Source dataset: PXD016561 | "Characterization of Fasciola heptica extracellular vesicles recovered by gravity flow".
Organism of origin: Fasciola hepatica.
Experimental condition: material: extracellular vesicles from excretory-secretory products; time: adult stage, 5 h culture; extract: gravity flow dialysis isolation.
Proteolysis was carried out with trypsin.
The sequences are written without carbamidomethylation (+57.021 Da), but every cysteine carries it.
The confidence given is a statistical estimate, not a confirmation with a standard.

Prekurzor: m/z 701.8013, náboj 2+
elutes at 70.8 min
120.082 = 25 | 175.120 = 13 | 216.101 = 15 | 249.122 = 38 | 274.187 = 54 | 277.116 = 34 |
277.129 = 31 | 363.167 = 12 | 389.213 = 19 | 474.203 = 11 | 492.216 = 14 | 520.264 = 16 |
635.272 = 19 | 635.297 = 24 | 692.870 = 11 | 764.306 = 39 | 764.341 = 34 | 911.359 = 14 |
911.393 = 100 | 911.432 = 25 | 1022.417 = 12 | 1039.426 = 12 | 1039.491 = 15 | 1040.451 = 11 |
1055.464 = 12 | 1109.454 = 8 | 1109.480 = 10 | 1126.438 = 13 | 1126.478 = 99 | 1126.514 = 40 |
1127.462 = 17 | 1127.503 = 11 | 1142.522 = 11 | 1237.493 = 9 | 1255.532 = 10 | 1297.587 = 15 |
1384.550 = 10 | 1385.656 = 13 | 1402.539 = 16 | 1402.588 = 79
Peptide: FESQFEDMDVR [confident]
Chemical formula: C60H87N15O22S | Precursor mass error: +0.7 ppm | Intensity explained: 59% | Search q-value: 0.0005 | Protein: Charged multivesicular body protein 1 (D915_004595, A0A4E0RBD7) | Location: 123-133 | Protein's organism: Fasciola hepatica | Observed mass: 1401.588 Da
Fragment annotation:
120.082 = 25 immonium F | 175.120 = 13 y1 | 216.101 = 15 n/a | 249.122 = 38 a2 | 274.187 = 54 y2 | 277.116 = 34 b2 |
277.129 = 31 n/a | 363.167 = 12 int. SQF | 389.213 = 19 y3 | 474.203 = 11 b4-H2O | 492.216 = 14 b4 | 520.264 = 16 y4 |
635.272 = 19 y5 | 635.297 = 24 n/a | 692.870 = 11 n/a | 764.306 = 39 n/a | 764.341 = 34 n/a | 911.359 = 14 n/a |
911.393 = 100 y7 | 911.432 = 25 n/a | 1022.417 = 12 y8-NH3 | 1039.426 = 12 n/a | 1039.491 = 15 n/a | 1040.451 = 11 n/a |
1055.464 = 12 n/a | 1109.454 = 8 y9-NH3 | 1109.480 = 10 n/a | 1126.438 = 13 n/a | 1126.478 = 99 y9 | 1126.514 = 40 n/a |
1127.462 = 17 n/a | 1127.503 = 11 n/a | 1142.522 = 11 n/a | 1237.493 = 9 y10-H2O | 1255.532 = 10 y10 | 1297.587 = 15 n/a |
1384.550 = 10 n/a | 1385.656 = 13 n/a | 1402.539 = 16 n/a | 1402.588 = 79 precursor